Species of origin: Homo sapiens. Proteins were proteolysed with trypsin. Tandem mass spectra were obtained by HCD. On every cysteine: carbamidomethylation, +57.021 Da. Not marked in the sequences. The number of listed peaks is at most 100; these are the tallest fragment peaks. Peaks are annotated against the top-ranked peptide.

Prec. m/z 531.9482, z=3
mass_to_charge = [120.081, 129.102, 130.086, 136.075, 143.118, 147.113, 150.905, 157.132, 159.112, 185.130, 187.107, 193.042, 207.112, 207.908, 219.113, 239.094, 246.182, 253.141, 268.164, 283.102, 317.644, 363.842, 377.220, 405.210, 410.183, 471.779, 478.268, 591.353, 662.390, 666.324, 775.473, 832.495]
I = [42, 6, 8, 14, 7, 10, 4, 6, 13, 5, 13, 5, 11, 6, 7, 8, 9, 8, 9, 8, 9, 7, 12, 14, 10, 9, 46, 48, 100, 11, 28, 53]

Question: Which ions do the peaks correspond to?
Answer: imm(F) = 120.081 | y1-H2O = 129.102 | y1-NH3 = 130.086 | y1 = 147.113 | internal-LA-CO = 157.132 | a2 = 159.112 | internal-LA = 185.130 | b2 = 187.107 | internal-FA = 219.113 | y2 = 246.182 | y3 = 377.220 | b4 = 405.210 | y9-H2O²⁺ = 471.779 | y4 = 478.268 | y5 = 591.353 | y6 = 662.390 | y7 = 775.473 | y8 = 832.495

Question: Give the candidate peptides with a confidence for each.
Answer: VSFADNQGLALTMVK
Estimated confidence: 0.99

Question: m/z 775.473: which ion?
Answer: m/z 775.473 is labelled y7, which refers to the last 7 residues (LALTMVK), charge 1+.